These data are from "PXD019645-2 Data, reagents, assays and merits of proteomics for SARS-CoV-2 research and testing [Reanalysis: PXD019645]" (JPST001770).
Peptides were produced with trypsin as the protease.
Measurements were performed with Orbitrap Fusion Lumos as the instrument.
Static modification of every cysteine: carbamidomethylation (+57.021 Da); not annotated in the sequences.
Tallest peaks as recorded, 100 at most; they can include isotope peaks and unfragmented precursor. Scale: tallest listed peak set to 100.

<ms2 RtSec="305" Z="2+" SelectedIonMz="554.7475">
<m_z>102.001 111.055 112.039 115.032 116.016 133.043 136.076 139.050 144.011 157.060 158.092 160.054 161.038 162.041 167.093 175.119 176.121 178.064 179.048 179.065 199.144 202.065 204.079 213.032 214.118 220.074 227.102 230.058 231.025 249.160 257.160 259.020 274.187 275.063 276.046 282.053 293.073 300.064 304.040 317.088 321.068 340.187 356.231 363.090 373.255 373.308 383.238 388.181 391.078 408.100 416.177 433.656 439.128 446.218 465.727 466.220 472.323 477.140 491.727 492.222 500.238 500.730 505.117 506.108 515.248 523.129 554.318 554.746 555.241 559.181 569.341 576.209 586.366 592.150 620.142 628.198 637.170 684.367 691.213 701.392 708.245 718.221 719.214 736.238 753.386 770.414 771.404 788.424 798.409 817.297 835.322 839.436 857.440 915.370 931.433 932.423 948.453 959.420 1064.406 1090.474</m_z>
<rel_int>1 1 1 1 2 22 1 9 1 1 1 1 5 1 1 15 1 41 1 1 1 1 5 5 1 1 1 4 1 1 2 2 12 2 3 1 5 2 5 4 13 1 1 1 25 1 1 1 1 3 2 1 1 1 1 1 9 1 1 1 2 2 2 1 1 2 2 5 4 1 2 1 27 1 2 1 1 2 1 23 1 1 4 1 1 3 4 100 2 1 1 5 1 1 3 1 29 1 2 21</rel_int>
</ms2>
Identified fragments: {"175.119": "y1", "274.187": "y2", "373.255": "y3", "472.323": "y4", "586.366": "y5", "701.392": "y6", "788.424": "y7", "948.453": "y8", "321.068": "b2", "408.100": "b3", "523.129": "b4", "637.170": "b5", "736.238": "b6", "158.092": "y1-NH3", "257.160": "y2-NH3", "356.231": "y3-NH3", "569.341": "y5-NH3", "684.367": "y6-NH3", "770.414": "y7-H2O", "771.404": "y7-NH3", "931.433": "y8-NH3", "465.727": "y8-H2O(2+)", "466.220": "y8-NH3(2+)", "505.117": "b4-H2O", "620.142": "b5-NH3", "718.221": "b6-H2O", "719.214": "b6-NH3", "817.297": "b7-H2O", "133.043": "a1", "293.073": "a2", "708.245": "a6", "554.746": "parent(2+)", "199.144": "internal-VV", "214.118": "internal-NV", "416.177": "internal-SDNV", "477.140": "internal-CSDN", "176.121": "y1+i"}
First choice: CCSDNVVVR
Certainty: 99%
Chemical formula: C42H73N15O16S2
Theoretical neutral mass: 1107.4801 Da
Intensity explained: 66%
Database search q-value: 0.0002
Precursor neutral mass: 1107.480 Da
Stretches of unproven order: none